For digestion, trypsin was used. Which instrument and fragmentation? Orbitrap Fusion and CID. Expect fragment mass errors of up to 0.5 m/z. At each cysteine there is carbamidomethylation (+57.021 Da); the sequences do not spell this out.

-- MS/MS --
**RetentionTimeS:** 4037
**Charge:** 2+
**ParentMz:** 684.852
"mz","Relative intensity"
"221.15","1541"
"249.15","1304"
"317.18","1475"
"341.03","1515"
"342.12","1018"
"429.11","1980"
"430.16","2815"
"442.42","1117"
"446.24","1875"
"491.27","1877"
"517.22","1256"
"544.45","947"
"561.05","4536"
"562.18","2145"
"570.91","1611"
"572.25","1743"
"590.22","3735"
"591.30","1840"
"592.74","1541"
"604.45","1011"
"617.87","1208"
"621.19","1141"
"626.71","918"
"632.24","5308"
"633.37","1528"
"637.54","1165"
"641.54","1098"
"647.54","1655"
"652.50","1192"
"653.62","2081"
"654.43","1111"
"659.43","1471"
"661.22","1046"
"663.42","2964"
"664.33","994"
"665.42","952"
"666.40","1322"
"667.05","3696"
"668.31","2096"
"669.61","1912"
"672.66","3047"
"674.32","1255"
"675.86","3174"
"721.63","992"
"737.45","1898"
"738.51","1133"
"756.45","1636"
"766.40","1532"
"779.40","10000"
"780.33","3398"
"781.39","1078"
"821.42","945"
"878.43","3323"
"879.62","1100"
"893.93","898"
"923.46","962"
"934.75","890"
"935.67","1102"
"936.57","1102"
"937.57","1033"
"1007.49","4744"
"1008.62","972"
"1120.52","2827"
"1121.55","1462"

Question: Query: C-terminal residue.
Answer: Arginine, symbol R.

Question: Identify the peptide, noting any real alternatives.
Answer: TFIEVFDAEAAR, 99%

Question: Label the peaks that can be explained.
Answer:
* 779.40 = y7
* 632.24 = y6
* 1007.49 = y9
* 561.05 = y10++
* 590.22 = b5
* 780.33 = y7 iso1
* 878.43 = y8
* 675.86 = prec-H2O++
* 1120.52 = y10
* 737.45 = b6
* 491.27 = b4
* 446.24 = y4
* 591.30 = b5 iso1
* 572.25 = b5-H2O
* 221.15 = a2
* 633.37 = y6 iso1
* 317.18 = y3
* 1121.55 = y10 iso1
* 249.15 = b2
* 517.22 = y5
* 738.51 = b6 iso1
* 879.62 = y8 iso1
* 1008.62 = y9 iso1
* 923.46 = b8

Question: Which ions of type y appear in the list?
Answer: y3, y4, y5, y6, y7, y8, y9 and y10.

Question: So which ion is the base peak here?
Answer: The peak at m/z 779.40 comes from y7, that is, the last 7 residues (FDAEAAR), charge 1+.